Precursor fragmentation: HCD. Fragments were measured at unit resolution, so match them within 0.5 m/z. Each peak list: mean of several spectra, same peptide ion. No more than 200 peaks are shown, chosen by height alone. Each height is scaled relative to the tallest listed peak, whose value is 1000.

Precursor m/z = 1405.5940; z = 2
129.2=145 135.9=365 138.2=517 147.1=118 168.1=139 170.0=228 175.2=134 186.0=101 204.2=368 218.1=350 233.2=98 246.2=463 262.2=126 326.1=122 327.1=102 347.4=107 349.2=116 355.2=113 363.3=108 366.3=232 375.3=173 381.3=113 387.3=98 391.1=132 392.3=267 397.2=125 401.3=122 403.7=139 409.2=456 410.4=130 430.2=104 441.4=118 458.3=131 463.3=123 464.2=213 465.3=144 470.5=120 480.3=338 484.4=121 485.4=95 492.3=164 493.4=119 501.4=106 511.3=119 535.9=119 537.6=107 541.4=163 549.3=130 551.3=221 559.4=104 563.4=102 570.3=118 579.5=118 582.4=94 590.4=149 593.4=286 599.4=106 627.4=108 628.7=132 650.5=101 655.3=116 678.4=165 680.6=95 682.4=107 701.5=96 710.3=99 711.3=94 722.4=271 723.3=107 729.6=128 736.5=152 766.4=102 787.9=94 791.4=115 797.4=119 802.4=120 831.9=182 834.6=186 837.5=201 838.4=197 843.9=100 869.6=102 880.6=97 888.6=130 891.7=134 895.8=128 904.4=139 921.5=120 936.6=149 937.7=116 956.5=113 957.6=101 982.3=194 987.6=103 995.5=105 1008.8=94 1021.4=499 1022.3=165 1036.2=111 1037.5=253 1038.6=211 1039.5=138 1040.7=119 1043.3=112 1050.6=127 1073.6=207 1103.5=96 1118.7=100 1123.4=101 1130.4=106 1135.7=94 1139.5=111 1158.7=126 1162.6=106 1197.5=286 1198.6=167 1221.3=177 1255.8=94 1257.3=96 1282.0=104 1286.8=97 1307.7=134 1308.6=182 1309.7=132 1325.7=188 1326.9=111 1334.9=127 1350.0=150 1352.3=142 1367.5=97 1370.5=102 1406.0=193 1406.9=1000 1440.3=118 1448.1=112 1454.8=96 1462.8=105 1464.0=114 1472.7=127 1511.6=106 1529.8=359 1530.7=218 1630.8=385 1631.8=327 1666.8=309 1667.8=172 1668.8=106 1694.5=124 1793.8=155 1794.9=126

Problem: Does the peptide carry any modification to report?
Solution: Yes, specifically carbamidomethylation on C15.

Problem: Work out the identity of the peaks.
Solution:
y1: 147.1
y3: 363.3
y4: 464.2
y5: 593.4
y6: 722.4
y7: 837.5
y8: 936.6
y9: 1037.5
y10: 1197.5
y11: 1325.7
y12: 1472.7
y13: 1529.8
y14: 1630.8
y15: 1793.8
b2: 246.2
b3: 409.2
b4: 480.3
b5: 627.4
b4-NH3: 463.3
b7-H2O: 797.4
b10-H2O: 1162.6
a2: 218.1
a3: 381.3
a5: 599.4
b3 iso1: 410.4
y6 iso1: 723.3
y9 iso1: 1038.6
y10 iso1: 1198.6
y11 iso1: 1326.9
y13 iso1: 1530.7
y14 iso1: 1631.8
y15 iso1: 1794.9

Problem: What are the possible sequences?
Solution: NMYAFSTTTYTGFQC(cam)TVDEETSEK 99%

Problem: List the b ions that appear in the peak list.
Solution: b2, b3, b4 and b5.

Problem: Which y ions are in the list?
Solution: y1, y3, y4, y5, y6, y7, y8, y9, y10, y11, y12, y13, y14 and y15.